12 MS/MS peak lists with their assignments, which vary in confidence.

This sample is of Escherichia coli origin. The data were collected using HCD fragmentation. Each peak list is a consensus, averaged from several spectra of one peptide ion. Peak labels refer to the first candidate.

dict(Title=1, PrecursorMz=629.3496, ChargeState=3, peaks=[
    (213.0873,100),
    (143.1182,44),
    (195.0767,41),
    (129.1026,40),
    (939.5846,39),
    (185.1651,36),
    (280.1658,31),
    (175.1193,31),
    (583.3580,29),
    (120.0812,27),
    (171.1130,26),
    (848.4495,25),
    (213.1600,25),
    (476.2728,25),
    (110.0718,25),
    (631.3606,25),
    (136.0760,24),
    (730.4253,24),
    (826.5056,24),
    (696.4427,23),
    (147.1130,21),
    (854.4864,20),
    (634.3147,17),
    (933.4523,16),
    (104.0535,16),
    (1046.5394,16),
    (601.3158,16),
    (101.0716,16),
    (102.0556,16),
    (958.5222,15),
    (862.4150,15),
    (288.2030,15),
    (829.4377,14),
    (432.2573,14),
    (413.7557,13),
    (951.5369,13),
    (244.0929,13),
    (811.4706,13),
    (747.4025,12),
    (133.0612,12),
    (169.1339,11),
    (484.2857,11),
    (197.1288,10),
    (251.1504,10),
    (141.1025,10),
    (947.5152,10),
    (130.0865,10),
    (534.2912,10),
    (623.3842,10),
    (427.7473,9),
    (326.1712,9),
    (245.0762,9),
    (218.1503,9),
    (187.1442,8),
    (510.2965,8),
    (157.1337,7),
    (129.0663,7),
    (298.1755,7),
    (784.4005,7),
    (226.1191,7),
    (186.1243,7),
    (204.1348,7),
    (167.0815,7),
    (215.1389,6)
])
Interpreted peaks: 129.1026 -> y1-18, 583.3580 -> b5, 848.4495 -> y7, 696.4427 -> b6, 147.1130 -> y1, 634.3147 -> y5, 101.0716 -> Q immonium, 102.0556 -> E immonium, 432.2573 -> y3, 811.4706 -> b7, 747.4025 -> y6, 484.2857 -> b4, 947.5152 -> y8, 130.0865 -> y1-17
What it could be: {"RIDVVIN(+0.98)QVTISDERK": "99%"}
Matched intensity: 22%

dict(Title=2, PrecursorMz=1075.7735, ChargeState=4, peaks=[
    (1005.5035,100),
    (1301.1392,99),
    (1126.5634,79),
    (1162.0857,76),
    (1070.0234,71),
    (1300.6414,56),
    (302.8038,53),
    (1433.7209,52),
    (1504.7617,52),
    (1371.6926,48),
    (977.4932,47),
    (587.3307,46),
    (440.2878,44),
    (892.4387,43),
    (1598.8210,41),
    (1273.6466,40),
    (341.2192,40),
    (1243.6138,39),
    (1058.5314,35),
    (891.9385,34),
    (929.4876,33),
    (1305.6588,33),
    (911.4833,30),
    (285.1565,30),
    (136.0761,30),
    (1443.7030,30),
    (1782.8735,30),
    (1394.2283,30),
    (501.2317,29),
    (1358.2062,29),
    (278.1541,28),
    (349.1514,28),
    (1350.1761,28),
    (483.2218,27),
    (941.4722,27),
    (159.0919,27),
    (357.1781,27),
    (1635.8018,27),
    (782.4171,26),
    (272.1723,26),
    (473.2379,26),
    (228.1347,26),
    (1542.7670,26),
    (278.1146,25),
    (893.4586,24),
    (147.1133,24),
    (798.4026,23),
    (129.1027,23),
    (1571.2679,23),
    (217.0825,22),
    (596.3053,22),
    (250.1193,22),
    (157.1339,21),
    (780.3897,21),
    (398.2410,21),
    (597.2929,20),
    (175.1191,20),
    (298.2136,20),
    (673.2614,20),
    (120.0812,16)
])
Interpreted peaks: 1005.5035 -> y18^2, 1301.1392 -> y23^2 iso1, 1126.5634 -> y20^2, 1162.0857 -> y21^2, 1070.0234 -> y19^2, 1300.6414 -> y23^2, 1433.7209 -> y12, 1504.7617 -> y13, 977.4932 -> y7, 892.4387 -> y15^2 iso1, 1243.6138 -> y22^2, 891.9385 -> y15^2, 929.4876 -> b9, 1305.6588 -> y10, 911.4833 -> b9-18, 285.1565 -> int NGL, 136.0761 -> Y immonium, 1782.8735 -> y15, 501.2317 -> b5, 278.1541 -> y2, 349.1514 -> int NYA, 1350.1761 -> y24^2, 483.2218 -> b5-18, 941.4722 -> y16^2, 159.0919 -> W immonium, 357.1781 -> int EGAV, 1635.8018 -> y14, 473.2379 -> a5, 228.1347 -> int GAV, 278.1146 -> int NY, 147.1133 -> y1, 798.4026 -> b8-18, 129.1027 -> y1-18, 217.0825 -> b2, 596.3053 -> b6-18, 250.1193 -> int NY-28, 398.2410 -> int NGLL, 597.2929 -> b6-17, 120.0812 -> F immonium
What it could be: {"SENGLLTTIAC(+57.02)GPTGEVNYALEGAVFMAGASIQWLRDEMK": "90%"}
Matched intensity: 69%

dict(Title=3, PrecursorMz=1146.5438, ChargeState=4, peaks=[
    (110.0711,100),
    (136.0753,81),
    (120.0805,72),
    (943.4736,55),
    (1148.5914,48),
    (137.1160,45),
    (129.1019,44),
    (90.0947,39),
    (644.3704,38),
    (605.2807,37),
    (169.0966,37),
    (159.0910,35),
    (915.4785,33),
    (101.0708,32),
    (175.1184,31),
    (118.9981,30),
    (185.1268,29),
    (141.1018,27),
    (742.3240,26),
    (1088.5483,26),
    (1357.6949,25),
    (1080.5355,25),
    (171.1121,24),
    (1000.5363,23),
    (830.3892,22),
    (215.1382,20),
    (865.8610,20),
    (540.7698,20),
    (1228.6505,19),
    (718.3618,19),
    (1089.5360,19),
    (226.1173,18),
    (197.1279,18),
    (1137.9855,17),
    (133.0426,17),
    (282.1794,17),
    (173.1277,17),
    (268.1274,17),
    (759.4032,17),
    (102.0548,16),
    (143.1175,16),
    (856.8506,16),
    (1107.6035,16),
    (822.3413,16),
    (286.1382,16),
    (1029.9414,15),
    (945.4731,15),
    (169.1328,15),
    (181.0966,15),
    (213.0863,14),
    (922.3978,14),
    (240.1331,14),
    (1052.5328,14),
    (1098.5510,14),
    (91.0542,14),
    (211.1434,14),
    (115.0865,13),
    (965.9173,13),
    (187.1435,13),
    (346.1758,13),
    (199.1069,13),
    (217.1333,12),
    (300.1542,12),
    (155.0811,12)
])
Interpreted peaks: 110.0711 -> H immonium, 120.0805 -> F immonium, 943.4736 -> b9, 644.3704 -> y5, 915.4785 -> a9, 101.0708 -> Q immonium, 175.1184 -> y1, 742.3240 -> b13^2, 1357.6949 -> y11, 1080.5355 -> b10, 1000.5363 -> y8, 830.3892 -> b8, 865.8610 -> b15^2, 540.7698 -> b10^2, 1228.6505 -> y10, 1089.5360 -> y18-18^2, 1137.9855 -> b20^2, 133.0426 -> C(cam) immonium, 759.4032 -> y6, 102.0548 -> E immonium, 856.8506 -> b15-18^2, 822.3413 -> b14^2, 1029.9414 -> b18^2, 922.3978 -> b16^2, 1052.5328 -> a10, 1098.5510 -> y18^2, 965.9173 -> b17^2, 346.1758 -> int PFT
What it could be: {"RIQSGGC(+57.02)AIHC(+57.02)QDC(+57.02)SISQLCIPFTLNEHELDQLDNIIER": "90%"}
Matched intensity: 47%

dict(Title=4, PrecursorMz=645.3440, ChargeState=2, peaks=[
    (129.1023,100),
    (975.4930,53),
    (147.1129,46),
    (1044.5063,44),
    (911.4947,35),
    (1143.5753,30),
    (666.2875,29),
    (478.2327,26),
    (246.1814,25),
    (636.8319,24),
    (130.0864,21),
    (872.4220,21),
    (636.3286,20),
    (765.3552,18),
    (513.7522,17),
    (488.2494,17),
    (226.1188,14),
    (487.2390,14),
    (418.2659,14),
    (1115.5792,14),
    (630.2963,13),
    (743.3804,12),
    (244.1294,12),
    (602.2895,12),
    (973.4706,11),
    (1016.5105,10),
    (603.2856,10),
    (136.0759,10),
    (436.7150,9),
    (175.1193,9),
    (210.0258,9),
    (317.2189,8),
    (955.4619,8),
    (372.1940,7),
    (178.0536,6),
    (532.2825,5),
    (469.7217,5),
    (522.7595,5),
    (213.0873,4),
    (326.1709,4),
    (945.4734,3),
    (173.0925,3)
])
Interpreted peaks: 129.1023 -> y1-18, 147.1129 -> y1, 1044.5063 -> b10, 1143.5753 -> b11, 478.2327 -> b9-18^2, 246.1814 -> y2, 636.8319 -> prec-17^2, 130.0864 -> y1-17, 872.4220 -> b8, 513.7522 -> b10-18^2, 487.2390 -> b9^2, 418.2659 -> y4, 1115.5792 -> y11-18, 630.2963 -> b6, 743.3804 -> b7, 973.4706 -> b9, 1016.5105 -> a10, 436.7150 -> b8^2, 317.2189 -> y3, 955.4619 -> b9-18, 372.1940 -> b7^2, 522.7595 -> b10^2, 945.4734 -> a9, 173.0925 -> int TA
What it could be: {"RGSNSQLETAVK": "99%"}
Matched intensity: 64%

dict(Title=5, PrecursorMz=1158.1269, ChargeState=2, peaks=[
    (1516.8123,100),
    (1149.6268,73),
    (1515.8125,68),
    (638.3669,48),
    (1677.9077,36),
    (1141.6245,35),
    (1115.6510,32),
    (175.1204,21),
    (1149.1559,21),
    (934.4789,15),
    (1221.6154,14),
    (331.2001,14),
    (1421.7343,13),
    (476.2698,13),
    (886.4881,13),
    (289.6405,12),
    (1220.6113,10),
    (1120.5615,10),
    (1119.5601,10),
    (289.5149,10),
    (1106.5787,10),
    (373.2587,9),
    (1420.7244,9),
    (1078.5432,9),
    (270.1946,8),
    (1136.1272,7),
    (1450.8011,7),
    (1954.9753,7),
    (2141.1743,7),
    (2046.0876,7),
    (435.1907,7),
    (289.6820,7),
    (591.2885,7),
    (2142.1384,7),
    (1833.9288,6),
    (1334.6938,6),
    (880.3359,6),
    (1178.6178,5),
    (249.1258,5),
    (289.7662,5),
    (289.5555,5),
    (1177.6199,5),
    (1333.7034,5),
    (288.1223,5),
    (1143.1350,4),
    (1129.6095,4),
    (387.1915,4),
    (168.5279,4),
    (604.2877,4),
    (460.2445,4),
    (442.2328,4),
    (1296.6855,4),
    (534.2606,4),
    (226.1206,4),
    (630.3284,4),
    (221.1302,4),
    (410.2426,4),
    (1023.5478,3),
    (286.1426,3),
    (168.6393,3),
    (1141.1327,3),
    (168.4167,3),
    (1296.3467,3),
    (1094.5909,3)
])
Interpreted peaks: 1149.6268 -> prec-17^2, 638.3669 -> b6, 1677.9077 -> y16, 175.1204 -> y1, 1149.1559 -> prec-18^2, 270.1946 -> b2, 2141.1743 -> b21, 2046.0876 -> y20, 2142.1384 -> y21-17, 1334.6938 -> b14-18, 1023.5478 -> y20^2, 1094.5909 -> b10
What it could be: {"RLPGVDITQNGGSGQLSSIFIR": "60%"}

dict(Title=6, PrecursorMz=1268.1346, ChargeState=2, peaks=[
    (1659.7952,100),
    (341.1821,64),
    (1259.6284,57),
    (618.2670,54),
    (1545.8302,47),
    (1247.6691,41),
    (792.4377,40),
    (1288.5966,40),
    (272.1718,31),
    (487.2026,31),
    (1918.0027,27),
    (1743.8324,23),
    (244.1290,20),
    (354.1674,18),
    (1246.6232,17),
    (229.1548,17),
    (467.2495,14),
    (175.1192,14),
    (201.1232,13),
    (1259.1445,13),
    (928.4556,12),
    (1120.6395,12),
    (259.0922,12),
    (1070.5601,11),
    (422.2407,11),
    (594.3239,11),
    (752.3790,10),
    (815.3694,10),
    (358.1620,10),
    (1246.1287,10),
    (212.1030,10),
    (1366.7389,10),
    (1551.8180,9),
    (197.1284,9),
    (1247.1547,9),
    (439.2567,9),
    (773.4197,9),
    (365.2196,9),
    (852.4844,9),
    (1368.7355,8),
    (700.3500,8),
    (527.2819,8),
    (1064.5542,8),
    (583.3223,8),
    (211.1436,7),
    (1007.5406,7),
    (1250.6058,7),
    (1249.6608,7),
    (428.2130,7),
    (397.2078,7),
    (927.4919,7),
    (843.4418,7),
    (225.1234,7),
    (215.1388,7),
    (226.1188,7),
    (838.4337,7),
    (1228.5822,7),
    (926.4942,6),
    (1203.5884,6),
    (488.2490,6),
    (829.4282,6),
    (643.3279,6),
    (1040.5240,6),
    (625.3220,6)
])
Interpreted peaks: 1259.6284 -> prec-17^2, 618.2670 -> b5, 1247.6691 -> y12, 792.4377 -> y7, 1288.5966 -> b12, 1918.0027 -> y19, 1743.8324 -> b17, 175.1192 -> y1
What it could be: {"RNTMDNGATVLDILGGDNYLGLGR": "60%"}

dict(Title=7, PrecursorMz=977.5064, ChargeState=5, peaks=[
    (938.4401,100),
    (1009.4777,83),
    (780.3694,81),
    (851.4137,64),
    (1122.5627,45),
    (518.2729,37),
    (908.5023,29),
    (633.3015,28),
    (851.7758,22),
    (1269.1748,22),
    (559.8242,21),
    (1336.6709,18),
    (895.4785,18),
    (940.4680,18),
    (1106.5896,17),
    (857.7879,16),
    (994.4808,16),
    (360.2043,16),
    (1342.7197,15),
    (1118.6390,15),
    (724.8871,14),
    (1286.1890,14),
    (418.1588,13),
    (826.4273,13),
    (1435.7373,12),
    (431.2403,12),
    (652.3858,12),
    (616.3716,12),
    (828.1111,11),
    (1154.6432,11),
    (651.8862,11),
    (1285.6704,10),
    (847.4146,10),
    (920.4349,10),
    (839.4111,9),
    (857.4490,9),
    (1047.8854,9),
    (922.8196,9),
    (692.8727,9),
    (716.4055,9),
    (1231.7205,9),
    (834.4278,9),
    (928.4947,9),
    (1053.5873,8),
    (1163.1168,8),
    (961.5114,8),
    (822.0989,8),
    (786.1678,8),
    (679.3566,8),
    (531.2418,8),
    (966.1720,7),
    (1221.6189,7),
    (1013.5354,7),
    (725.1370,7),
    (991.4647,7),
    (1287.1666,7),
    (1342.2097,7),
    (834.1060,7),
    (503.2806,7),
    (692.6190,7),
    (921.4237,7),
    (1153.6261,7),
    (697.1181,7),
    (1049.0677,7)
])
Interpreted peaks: 938.4401 -> y9, 1009.4777 -> y10, 780.3694 -> y7, 851.4137 -> y8, 1122.5627 -> y11, 518.2729 -> y5, 633.3015 -> y6, 1336.6709 -> y13, 360.2043 -> y3, 431.2403 -> y4, 920.4349 -> y9-18, 991.4647 -> y10-18, 921.4237 -> y9-17, 1153.6261 -> b22^2
What it could be: {"RLDAQGRPIPLIAETGGMNAMIVDSSALTEQVVIDVLASAFDSAGQR": "90%"}
Matched intensity: 48%

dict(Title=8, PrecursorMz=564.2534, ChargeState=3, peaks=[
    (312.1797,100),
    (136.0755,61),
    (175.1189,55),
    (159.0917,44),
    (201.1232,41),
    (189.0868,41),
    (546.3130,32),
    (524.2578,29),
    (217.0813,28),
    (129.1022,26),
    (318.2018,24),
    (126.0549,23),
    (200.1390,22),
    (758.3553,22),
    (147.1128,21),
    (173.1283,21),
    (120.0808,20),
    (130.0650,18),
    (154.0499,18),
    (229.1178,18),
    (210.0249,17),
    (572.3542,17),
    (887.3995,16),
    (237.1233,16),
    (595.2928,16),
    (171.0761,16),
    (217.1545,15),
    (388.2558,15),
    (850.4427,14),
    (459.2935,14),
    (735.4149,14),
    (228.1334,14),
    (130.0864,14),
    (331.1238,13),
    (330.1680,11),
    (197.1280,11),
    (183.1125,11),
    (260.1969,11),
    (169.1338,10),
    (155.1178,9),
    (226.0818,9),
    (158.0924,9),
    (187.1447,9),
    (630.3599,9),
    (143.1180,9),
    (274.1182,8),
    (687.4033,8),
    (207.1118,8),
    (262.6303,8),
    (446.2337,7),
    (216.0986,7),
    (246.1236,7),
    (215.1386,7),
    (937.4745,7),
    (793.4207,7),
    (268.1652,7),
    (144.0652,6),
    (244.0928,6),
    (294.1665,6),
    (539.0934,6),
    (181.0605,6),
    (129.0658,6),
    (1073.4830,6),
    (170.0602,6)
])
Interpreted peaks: 312.1797 -> y2, 136.0755 -> Y immonium, 175.1189 -> y1, 159.0917 -> W immonium, 201.1232 -> int LS, 189.0868 -> a2, 524.2578 -> y4, 217.0813 -> b2, 200.1390 -> int NL-28, 758.3553 -> y6, 173.1283 -> int LS-28, 887.3995 -> y7, 595.2928 -> y5, 228.1334 -> int NL, 331.1238 -> b3, 183.1125 -> int LS-18, 226.0818 -> int EN-18, 158.0924 -> y1-17, 274.1182 -> int SW, 262.6303 -> y4^2, 216.0986 -> int EN-28, 246.1236 -> int SW-28, 244.0928 -> int EN, 294.1665 -> y2-18, 1073.4830 -> y8
What it could be: {"SENLSSWEYAPDHR": "99%"}
Matched intensity: 54%

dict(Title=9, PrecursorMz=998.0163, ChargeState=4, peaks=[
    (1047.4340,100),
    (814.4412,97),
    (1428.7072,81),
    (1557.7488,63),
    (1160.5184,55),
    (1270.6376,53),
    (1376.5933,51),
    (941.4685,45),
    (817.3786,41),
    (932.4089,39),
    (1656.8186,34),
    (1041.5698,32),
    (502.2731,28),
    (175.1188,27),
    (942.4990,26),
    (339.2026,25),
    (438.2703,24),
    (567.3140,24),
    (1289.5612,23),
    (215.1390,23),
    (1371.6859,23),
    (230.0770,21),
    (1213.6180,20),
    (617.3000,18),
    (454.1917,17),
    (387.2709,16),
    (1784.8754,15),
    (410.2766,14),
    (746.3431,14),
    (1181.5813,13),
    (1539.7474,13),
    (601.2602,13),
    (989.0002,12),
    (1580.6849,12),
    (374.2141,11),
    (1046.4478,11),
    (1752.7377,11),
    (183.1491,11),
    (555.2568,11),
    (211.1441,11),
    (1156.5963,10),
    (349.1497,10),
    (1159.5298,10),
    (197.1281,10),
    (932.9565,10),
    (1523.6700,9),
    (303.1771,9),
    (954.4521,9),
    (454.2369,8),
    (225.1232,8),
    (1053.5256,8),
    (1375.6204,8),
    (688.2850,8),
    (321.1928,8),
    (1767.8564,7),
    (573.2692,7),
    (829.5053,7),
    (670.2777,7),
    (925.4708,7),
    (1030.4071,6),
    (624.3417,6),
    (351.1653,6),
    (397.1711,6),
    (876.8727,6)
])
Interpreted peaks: 814.4412 -> y7, 1428.7072 -> y14, 1557.7488 -> y15, 1270.6376 -> y12, 941.4685 -> y18^2, 1656.8186 -> y16, 1041.5698 -> y9, 175.1188 -> y1, 942.4990 -> y8, 339.2026 -> int LPQ, 438.2703 -> int LPQV, 1371.6859 -> y13, 230.0770 -> int GGD, 1213.6180 -> y11, 387.2709 -> y3, 1784.8754 -> y17, 1539.7474 -> y15-18, 183.1491 -> int LP-28, 211.1441 -> int LP, 1156.5963 -> y10, 932.9565 -> y18-17^2, 1767.8564 -> y17-17, 925.4708 -> y8-17
What it could be: {"SAGINAGQLRTDIN(+0.98)QALNRLPQVEGTGGDVQPSQDLVR": "30%", "SAGIN(+0.98)AGQLRTDINQALNRLPQVEGTGGDVQPSQDLVR": "30%", "SAGINAGQLRTDINQALN(+0.98)RLPQVEGTGGDVQPSQDLVR": "25%"}
Positional isomers that this scan does not fully resolve.

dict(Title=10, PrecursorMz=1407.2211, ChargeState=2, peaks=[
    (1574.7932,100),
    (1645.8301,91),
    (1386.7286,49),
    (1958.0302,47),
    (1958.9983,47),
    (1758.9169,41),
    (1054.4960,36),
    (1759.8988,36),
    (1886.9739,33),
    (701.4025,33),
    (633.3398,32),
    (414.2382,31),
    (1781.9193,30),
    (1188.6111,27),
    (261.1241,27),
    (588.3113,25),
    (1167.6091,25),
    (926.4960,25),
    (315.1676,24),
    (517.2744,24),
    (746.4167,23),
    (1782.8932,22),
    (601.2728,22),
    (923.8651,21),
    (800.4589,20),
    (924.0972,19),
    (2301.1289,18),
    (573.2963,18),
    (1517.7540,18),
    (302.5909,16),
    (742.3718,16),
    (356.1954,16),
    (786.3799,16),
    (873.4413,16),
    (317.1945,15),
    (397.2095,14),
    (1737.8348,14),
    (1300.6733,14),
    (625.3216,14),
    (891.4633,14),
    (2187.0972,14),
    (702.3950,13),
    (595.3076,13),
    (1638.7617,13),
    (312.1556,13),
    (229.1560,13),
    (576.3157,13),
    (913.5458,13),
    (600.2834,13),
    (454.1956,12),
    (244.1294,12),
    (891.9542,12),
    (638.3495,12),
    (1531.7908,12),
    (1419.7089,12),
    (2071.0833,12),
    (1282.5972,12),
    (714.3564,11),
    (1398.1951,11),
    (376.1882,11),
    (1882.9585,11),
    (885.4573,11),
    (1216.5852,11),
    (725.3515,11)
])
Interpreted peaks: 1574.7932 -> y15, 1645.8301 -> y16, 1386.7286 -> y13, 1958.0302 -> y19, 1758.9169 -> y17, 1759.8988 -> y17 iso1, 1886.9739 -> y18, 701.4025 -> y7, 414.2382 -> b5, 588.3113 -> y6, 315.1676 -> b4, 517.2744 -> y5, 800.4589 -> y8, 2301.1289 -> y22, 1517.7540 -> y14, 317.1945 -> y3, 702.3950 -> y7 iso1, 913.5458 -> y9, 2071.0833 -> y20, 725.3515 -> b8-18
What it could be: {"SGGLVVN(+0.98)DIAQLAGMSEQEIVLAAEAAR": "95%"}
Matched intensity: 46%

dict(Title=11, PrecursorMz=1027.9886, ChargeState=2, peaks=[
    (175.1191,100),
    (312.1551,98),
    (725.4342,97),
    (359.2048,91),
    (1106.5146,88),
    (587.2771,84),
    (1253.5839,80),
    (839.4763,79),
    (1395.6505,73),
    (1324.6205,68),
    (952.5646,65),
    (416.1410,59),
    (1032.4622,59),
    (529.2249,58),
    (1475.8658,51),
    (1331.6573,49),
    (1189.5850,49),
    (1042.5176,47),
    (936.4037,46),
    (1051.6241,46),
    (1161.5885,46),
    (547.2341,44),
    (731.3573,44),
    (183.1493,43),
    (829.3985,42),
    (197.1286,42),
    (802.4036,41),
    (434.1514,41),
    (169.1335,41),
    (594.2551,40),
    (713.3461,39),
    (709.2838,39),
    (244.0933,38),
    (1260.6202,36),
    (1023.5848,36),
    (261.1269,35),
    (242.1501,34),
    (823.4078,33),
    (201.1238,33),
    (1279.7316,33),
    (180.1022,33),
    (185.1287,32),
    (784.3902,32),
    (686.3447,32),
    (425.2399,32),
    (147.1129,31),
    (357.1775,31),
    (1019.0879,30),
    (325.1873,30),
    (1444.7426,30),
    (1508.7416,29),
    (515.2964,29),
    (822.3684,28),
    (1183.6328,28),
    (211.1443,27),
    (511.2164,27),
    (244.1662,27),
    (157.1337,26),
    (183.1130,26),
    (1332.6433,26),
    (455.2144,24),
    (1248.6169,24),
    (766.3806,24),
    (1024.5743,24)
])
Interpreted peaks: 1106.5146 -> y10, 1253.5839 -> y11, 1395.6505 -> y13, 1324.6205 -> y12, 416.1410 -> b5-18, 1032.4622 -> y9-17, 529.2249 -> b6-18, 1331.6573 -> y13-64, 1189.5850 -> y11-64, 1042.5176 -> y10-64, 936.4037 -> y8, 547.2341 -> b6, 731.3573 -> b8, 434.1514 -> b5, 594.2551 -> y5, 713.3461 -> b8-18, 709.2838 -> y6, 1260.6202 -> y12-64, 784.3902 -> b9-18, 147.1129 -> y1, 1444.7426 -> y14-64, 1508.7416 -> y14, 822.3684 -> y7, 1332.6433 -> y13-64 iso1
What it could be: {"SGSSDLLAAFGINLDM(+15.99)NADK": "99%"}
Matched intensity: 40%

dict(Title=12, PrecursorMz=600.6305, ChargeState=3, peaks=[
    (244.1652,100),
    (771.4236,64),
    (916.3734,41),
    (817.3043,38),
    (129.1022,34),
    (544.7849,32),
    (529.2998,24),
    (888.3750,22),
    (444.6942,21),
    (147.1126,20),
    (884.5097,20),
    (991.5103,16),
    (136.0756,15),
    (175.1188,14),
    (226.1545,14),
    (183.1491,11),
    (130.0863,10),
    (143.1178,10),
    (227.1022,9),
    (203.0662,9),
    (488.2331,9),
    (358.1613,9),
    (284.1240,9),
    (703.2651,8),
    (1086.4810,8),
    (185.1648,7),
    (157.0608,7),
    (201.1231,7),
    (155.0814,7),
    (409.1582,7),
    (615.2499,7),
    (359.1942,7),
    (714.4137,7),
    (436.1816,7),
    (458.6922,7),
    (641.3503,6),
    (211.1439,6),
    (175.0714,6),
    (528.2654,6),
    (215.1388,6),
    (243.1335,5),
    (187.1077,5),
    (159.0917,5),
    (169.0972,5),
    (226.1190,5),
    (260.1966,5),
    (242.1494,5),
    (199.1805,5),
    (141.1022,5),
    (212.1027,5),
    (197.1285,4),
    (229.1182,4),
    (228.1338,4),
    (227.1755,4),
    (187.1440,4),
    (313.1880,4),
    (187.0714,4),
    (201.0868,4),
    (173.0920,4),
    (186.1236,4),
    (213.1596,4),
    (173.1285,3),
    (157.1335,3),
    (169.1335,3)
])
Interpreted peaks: 244.1652 -> y2, 771.4236 -> y7, 916.3734 -> b8, 817.3043 -> b7, 129.1022 -> y1-18, 888.3750 -> a8, 147.1126 -> y1, 884.5097 -> y8, 226.1545 -> y2-18, 130.0863 -> y1-17, 203.0662 -> b2, 488.2331 -> y4, 358.1613 -> int LED, 703.2651 -> b6, 1086.4810 -> b10, 185.1648 -> int VI-28, 409.1582 -> b7^2, 359.1942 -> y3, 458.6922 -> b8^2, 175.0714 -> a2, 215.1388 -> int LE-28, 243.1335 -> int LE, 199.1805 -> int LL-28, 227.1755 -> int LL, 213.1596 -> int VI
What it could be: {"SDDNRN(+0.98)NVIGLLEDPK": "55%", "SDDN(+0.98)RNNVIGLLEDPK": "35%", "SDDNRNN(+0.98)VIGLLEDPK": "10%"}
Positional isomers that this scan does not fully resolve.